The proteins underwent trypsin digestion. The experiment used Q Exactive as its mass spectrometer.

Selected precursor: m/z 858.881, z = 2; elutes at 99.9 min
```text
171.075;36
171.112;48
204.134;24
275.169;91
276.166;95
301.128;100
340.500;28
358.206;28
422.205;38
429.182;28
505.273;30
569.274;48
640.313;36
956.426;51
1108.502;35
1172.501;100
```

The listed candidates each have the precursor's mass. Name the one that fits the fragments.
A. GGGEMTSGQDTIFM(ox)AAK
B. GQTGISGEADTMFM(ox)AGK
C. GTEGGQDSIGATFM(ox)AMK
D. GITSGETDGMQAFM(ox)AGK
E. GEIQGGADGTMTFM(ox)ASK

Choose D, GITSGETDGMQAFM(ox)AGK.

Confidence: 99%
Peak labels: 204.134 y2 | 275.169 y3 | 422.205 y4 | 569.274 y5 | 640.313 y6 | 956.426 y9 | 1172.501 y11 | 171.112 b2 | 358.206 y4-CH4SO | 505.273 y5-CH4SO | 1108.502 y11-CH4SO